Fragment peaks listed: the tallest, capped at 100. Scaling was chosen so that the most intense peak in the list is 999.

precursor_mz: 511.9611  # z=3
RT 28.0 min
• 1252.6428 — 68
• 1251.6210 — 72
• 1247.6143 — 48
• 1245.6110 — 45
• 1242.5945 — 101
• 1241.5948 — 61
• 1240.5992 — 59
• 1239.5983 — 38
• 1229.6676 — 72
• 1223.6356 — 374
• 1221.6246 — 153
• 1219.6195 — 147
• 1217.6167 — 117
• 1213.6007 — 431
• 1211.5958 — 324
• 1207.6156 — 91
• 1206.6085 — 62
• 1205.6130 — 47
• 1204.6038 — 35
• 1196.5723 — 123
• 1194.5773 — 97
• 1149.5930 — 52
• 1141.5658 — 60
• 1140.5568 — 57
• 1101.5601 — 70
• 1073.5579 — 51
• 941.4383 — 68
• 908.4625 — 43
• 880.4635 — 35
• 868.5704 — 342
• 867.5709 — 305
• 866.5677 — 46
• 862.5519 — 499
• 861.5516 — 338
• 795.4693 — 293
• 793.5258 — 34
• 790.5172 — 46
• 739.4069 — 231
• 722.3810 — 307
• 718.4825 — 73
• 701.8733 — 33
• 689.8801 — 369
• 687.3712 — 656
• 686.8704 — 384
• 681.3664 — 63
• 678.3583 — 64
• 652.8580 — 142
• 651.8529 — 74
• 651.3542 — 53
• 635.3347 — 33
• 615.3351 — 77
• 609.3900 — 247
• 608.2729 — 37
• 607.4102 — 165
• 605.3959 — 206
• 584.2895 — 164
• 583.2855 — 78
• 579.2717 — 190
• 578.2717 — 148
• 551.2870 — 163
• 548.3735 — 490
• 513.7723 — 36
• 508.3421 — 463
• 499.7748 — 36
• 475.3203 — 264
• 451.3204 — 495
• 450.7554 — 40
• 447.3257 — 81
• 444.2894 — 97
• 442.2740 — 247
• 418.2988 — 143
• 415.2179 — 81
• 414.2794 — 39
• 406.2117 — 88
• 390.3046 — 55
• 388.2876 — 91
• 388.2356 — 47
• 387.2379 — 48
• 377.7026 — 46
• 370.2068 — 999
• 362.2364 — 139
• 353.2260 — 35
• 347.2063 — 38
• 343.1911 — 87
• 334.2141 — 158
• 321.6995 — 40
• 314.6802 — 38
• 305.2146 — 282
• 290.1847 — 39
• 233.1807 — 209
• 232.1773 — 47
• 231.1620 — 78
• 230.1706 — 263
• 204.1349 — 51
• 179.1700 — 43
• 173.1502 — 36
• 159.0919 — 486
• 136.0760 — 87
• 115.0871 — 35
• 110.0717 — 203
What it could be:
1) [TMTpro]-RYDWTGK[TMTpro] (confidence 99%)
Modified residues: a TMTpro tag on the N-terminus and a TMTpro tag on K7 | Formula: C58[13C]14H110N14[15N]4O18 | Backbone bonds with an ion: 5 of 6 | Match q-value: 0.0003 | From protein: Frataxin, mitochondrial (FXN, Q16595) | Organism: Homo sapiens | Measured neutral mass: 1532.861 Da | Residues whose order the peaks leave open: Y2-D3
Identified fragments:
mz,ion
136.0760,immonium Y
159.0919,immonium W
231.1620,b1^2
305.2146,whole tag
370.2068,b3^2
451.3204,y1
508.3421,y2
513.7723,b5^2
609.3900,y3
722.3810,b3-17
739.4069,b3
795.4693,y4
908.4625,b4-17
1073.5579,y6

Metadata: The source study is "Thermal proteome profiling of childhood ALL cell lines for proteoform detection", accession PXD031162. Taxon: Homo sapiens. Experimental condition: material: cells; health: childhood B cell precursor acute lymphoblastic leukemia; extract: soluble protein after heat treatment; fraction: 57. The peptides come from proteins digested with trypsin. The fragmentation method was HCD, and the measurements were made on Q Exactive HF.